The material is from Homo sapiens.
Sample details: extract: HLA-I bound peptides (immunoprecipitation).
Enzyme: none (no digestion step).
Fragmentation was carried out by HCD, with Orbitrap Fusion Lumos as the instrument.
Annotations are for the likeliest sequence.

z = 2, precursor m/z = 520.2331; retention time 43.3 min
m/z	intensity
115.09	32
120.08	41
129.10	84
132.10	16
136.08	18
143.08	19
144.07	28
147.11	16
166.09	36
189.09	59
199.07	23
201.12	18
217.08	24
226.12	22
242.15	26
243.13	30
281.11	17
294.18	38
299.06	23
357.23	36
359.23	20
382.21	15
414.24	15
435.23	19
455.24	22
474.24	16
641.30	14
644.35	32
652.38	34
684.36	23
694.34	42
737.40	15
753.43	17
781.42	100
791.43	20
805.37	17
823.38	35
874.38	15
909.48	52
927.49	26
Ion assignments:
166.09 y1 +F
281.11 y2 +D
694.34 y6
823.38 y7 +E
217.08 b2 +DT
874.38 b8
805.37 y7-18
199.07 b2-18
189.09 a2
414.24 internal EGKV
120.08 immonium F
Possible peptides:
  DTEGKVEDF (0.99)
PTMs: none
Molecular formula: C44H66N10O19
Theoretical neutral mass: 1038.4506 Da
Matched intensity: 28%
Bonds covered: 4 of 8
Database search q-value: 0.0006
Protein match: Glycine dehydrogenase (decarboxylating), mitochondrial (GLDC, P23378)
Location: 268-276
Protein's organism: Homo sapiens